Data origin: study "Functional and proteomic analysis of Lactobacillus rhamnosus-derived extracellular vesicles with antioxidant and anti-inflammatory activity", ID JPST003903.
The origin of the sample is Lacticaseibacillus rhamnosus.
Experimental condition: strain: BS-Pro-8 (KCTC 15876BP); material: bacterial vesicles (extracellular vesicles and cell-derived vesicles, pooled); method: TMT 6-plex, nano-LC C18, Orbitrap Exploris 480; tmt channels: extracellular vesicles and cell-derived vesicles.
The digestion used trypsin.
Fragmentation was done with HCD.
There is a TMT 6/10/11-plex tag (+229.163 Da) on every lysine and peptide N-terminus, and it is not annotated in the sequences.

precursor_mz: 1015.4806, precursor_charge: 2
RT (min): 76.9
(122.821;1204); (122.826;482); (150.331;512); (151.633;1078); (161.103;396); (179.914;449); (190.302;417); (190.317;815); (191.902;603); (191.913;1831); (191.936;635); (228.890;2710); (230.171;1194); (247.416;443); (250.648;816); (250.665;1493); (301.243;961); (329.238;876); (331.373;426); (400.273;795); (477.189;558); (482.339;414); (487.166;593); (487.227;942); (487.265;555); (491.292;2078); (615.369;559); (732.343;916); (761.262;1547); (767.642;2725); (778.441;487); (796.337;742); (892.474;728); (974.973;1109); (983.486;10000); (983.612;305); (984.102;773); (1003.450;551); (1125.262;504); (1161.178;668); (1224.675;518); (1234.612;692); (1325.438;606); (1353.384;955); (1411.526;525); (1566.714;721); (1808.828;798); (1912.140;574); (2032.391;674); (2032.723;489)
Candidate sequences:
- VASQYNAGVDSSWM[Oxidation]NR (0.90)
Modifications: oxidation on M14 | Elemental formula: C83[13C]4H133N24[15N]O29S | Precursor error: -2.9 ppm | Share of listed intensity explained: 36% | Cleavages seen: 6 of 15 | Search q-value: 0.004 | Stretches of unproven order: S3-Q4, A7-D10, S11-R16
Interpreted peaks: y6 796.337, b1 329.238, b2 400.273, b4 615.369, b5 778.441, b6 892.474, b10 1234.612, y6-CH4SO 732.343, y9-CH4SO 1003.450, a1 301.243, p-CH4SO++ 983.486, tag ion 230.171